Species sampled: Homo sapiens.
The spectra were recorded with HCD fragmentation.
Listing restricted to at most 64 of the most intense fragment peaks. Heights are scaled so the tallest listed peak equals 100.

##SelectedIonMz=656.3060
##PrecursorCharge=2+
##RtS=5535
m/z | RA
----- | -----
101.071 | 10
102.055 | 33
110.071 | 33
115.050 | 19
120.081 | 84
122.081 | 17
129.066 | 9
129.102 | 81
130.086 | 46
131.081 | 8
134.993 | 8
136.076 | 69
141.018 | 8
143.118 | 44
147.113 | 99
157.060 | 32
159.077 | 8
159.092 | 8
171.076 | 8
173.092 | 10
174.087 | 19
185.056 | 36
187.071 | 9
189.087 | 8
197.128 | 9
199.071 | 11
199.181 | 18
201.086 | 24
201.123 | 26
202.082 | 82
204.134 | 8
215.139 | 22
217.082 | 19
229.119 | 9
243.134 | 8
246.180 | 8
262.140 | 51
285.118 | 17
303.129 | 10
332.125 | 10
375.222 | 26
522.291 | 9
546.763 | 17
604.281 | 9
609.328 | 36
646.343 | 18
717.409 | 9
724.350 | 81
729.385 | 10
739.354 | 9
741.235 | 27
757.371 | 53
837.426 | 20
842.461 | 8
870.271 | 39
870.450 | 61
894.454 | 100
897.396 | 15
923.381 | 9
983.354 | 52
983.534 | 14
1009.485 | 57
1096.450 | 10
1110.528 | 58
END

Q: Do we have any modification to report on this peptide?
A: No, there is none to report.

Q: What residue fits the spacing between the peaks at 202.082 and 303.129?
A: A difference of 101.047 is observed; it matches threonine (T), residue mass 101.048.

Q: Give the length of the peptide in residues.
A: 12 residues in total.

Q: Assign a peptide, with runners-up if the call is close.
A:
  SNTDGIDSFLDK | confident, 99%

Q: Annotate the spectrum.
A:
  120.081 imm(F)
  129.102 y1-H2O
  130.086 y1-NH3
  147.113 y1
  174.087 a2
  185.056 b2-NH3
  189.087 int TD-CO
  199.071 int TD-H2O
  201.123 int ID-CO
  202.082 b2
  217.082 int TD
  229.119 int ID
  262.140 y2
  285.118 b3-H2O
  303.129 b3
  375.222 y3
  522.291 y4
  546.763 y10-H2O^2+
  604.281 y11-NH3^2+
  609.328 y5
  724.350 y6
  837.426 y7
  894.454 y8
  1009.485 y9
  1110.528 y10